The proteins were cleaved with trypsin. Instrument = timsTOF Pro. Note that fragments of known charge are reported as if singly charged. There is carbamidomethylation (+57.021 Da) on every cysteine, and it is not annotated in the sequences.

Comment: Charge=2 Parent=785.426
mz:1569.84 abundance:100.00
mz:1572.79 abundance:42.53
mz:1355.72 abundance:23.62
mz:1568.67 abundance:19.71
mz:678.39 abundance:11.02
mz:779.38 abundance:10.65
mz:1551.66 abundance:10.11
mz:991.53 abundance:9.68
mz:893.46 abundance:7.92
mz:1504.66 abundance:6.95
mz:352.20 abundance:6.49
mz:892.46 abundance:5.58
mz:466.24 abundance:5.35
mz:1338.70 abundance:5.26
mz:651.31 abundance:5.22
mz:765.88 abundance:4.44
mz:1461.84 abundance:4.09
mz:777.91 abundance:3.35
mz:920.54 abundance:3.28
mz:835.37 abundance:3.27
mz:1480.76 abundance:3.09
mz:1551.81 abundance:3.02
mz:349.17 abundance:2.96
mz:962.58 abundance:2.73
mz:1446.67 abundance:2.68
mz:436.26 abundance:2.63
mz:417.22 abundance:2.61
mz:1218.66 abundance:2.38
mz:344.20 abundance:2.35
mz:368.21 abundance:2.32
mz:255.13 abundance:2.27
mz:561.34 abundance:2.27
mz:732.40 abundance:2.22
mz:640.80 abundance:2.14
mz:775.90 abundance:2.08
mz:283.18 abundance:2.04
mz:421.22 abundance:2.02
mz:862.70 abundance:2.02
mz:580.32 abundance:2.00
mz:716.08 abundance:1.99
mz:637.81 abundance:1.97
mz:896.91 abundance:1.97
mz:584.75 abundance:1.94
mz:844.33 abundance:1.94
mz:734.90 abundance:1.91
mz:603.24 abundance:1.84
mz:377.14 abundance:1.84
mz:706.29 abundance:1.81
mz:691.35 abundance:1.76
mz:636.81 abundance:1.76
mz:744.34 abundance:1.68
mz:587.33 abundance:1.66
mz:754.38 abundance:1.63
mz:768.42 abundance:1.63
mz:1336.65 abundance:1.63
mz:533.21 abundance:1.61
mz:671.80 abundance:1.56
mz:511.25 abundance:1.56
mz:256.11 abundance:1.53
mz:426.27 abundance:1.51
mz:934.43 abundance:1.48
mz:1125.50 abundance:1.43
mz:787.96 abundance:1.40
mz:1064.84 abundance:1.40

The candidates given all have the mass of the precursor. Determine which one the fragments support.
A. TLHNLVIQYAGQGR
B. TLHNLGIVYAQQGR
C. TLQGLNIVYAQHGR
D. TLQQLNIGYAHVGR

Candidate A, TLHNLVIQYAGQGR.

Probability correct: 0.99
Peak labels: {"b3": 352.20, "y4": 417.22, "b4": 466.24, "y6": 651.31, "b6": 678.39, "y13^2": 734.90, "y7": 779.38, "y8": 892.46, "y9": 991.53, "y11": 1218.66, "b12": 1338.70, "y12": 1355.72, "p": 1569.84}